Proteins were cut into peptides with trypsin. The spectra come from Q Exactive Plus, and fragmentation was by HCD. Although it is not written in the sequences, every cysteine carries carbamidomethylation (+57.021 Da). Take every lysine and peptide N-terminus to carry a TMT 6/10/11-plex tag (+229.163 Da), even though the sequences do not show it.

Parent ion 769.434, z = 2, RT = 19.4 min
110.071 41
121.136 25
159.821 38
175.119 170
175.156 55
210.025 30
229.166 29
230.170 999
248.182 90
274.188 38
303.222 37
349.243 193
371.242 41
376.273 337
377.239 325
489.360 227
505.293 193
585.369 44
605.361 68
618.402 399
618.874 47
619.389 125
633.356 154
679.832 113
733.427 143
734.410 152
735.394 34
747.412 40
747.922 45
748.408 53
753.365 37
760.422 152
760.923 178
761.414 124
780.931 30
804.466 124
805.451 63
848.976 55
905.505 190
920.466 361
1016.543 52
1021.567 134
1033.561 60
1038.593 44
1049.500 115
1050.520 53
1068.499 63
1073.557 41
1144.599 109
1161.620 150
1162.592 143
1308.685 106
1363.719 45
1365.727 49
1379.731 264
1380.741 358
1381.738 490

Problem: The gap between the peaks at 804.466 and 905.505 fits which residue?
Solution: Subtraction gives 101.039, which matches the residue mass of threonine (T) (101.048).

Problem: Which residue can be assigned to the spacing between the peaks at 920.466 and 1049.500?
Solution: Gap 129.034: glutamate (E), residue mass 129.043.

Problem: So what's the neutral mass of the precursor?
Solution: 1536.853 Da, which is the difference m/z − 1.00728 multiplied by 2.

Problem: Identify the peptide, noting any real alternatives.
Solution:
* FQQTADELK - confident, 99%

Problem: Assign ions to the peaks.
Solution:
- tag ion, 230.170
- y3, 618.402
- b6, 920.466
- y1, 376.273
- b1, 377.239
- y2, 489.360
- b2, 505.293
- a1, 349.243
- y6, 905.505
- precursor-NH3++, 760.923
- b3, 633.356
- b4, 734.410
- precursor-H2O++, 760.422
- y8, 1161.620
- b8, 1162.592
- y4, 733.427
- y5, 804.466
- b7, 1049.500
- b8-H2O, 1144.599
- a3, 605.361
- b5, 805.451
- y7, 1033.561
- y7-NH3, 1016.543

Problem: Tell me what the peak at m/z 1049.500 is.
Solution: The m/z 1049.500 peak is b7, meaning the first 7 residues (FQQTADE), charge 1+.

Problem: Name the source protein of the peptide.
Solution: Peptidase S41 (ctpA, A0A3T1CES3), residues 419 to 427; it is shared, with other genes numbering 1.